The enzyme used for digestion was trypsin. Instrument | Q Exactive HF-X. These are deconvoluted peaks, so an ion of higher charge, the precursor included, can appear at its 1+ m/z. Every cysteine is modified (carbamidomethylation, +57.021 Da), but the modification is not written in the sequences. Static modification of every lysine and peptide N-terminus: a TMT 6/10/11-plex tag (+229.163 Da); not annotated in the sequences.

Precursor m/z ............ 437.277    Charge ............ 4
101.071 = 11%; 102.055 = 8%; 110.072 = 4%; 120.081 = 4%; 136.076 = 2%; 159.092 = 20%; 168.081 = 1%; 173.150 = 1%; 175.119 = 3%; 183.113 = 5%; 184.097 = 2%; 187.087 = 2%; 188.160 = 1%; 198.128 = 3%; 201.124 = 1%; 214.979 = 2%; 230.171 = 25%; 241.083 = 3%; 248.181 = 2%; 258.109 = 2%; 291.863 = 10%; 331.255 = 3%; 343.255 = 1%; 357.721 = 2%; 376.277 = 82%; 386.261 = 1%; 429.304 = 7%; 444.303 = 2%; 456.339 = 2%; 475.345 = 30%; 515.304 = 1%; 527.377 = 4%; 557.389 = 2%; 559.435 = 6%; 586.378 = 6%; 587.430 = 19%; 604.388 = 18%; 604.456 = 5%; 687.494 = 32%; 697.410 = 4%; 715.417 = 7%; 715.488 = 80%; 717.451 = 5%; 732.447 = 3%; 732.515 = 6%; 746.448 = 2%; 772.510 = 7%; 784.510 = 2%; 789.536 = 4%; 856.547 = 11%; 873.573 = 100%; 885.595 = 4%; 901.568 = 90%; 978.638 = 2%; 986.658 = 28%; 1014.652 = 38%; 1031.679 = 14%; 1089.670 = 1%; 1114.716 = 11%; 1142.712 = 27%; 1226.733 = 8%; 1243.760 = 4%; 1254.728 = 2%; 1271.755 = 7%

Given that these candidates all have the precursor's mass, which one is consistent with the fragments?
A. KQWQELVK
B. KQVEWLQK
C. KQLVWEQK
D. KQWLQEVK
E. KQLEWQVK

Candidate D. Match counts for b and y ions: 6 for A, 3 for B, 3 for C, 10 for D and 5 for E.

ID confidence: high, 99%
Assigned peaks: 376.277 -> y1+, 475.345 -> y2+, 604.388 -> y3+, 732.447 -> y4+, 587.430 -> b1+, 715.488 -> b2+, 901.568 -> b3+, 1014.652 -> b4+, 1142.712 -> b5+, 1271.755 -> b6+, 586.378 -> y3-H2O+, 715.417 -> y4-NH3+, 357.721 -> y4-H2O++, 1254.728 -> b6-NH3+, 559.435 -> a1+, 687.494 -> a2+, 873.573 -> a3+, 986.658 -> a4+, 1114.716 -> a5+, 1243.760 -> a6+, 258.109 -> internal QE, 101.071 -> Imm-Q, 102.055 -> Imm-E, 159.092 -> Imm-W, 230.171 -> cleaved tag